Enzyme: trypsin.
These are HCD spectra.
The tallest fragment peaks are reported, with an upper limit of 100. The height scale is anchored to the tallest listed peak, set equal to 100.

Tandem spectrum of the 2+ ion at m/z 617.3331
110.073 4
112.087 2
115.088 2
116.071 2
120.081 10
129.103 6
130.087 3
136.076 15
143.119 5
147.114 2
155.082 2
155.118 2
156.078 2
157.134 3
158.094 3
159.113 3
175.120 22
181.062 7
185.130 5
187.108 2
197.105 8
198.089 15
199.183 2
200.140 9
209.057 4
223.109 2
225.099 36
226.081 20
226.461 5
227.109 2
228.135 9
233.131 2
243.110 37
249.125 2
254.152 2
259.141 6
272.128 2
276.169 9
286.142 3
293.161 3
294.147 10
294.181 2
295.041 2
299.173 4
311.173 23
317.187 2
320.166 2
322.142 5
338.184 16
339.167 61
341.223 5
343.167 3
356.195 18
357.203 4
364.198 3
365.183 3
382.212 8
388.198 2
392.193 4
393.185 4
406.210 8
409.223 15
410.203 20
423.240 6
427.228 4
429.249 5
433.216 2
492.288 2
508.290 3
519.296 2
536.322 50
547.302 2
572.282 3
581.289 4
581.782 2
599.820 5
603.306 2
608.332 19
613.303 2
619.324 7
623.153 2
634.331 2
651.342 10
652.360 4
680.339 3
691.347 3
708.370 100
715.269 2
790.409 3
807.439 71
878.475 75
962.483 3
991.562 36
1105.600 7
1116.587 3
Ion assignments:
112.087 imm(R-NH3)
120.081 imm(F)
157.134 int. LA-CO
158.094 y1-NH3
175.120 y1
185.130 int. LA
200.140 int. NL-CO
225.099 b2-H2O
226.081 b2-NH3
228.135 int. NL
243.110 b2
249.125 int. FT
259.141 y2-NH3
272.128 int. VGD
276.169 y2
286.142 int. GDI
299.173 int. NLA
338.184 b3-H2O
339.167 b3-NH3
341.223 int. LAVG
356.195 b3
406.210 y3-NH3
409.223 b4-H2O
410.203 b4-NH3
423.240 y3
427.228 b4
508.290 b5-H2O
519.296 y4-NH3
536.322 y4
608.332 precursor-H2O++
651.342 y5
680.339 b7-H2O
691.347 y6-NH3
708.370 y6
790.409 y7-NH3
807.439 y7
878.475 y8
991.562 y9
1105.600 y10
Sequence: QNLAVGDIFTR
Confidence in the match: 99%
Other possibilities: none
Error: +0.3 ppm | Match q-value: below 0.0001 | Measured neutral mass: 1232.652 Da | Order taken from the database: none